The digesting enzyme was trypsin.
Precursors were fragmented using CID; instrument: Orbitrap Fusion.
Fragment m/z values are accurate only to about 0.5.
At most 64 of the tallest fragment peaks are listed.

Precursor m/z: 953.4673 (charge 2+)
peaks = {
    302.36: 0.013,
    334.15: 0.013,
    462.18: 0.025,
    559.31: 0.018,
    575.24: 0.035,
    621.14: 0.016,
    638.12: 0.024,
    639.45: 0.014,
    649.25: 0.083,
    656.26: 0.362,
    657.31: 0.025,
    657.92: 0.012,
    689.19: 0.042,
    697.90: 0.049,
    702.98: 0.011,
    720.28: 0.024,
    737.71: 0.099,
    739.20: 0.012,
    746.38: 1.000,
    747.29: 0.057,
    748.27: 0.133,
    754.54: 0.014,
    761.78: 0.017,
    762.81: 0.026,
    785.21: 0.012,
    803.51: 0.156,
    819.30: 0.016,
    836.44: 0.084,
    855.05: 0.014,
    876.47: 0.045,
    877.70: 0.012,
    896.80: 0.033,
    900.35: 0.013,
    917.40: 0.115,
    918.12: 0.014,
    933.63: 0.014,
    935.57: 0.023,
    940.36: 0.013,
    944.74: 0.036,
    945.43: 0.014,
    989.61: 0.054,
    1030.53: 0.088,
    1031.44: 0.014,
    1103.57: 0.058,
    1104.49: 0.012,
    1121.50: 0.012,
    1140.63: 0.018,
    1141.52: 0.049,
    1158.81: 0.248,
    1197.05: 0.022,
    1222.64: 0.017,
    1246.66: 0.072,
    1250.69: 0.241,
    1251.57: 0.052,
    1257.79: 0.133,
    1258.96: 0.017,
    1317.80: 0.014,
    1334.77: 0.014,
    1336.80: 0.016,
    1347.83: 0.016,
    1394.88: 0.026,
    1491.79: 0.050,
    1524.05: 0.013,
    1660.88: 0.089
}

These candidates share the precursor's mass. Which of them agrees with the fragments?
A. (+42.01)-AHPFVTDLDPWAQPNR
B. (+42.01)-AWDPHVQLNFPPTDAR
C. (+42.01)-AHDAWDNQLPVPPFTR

B
Tally of matched b and y ions: 3 for A, 21 for B and 1 for C.

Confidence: firm
Assignments:
462.18  y4+
656.26  y6+
803.51  y7+
917.40  y8+
1030.53  y9+
1158.81  y10+
1257.79  y11+
1394.88  y12+
697.90  y12++
1491.79  y13+
746.38  y13++
649.25  b5+
748.27  b6+
876.47  b7+
989.61  b8+
1103.57  b9+
1250.69  b10+
1660.88  b14+
1141.52  y10-NH3+
737.71  y13-H2O++
720.28  a6+
944.74  prec-H2O++
657.31  y6+ isotope
1031.44  y9+ isotope
1104.49  b9+ isotope
1251.57  b10+ isotope
1258.96  y11+ isotope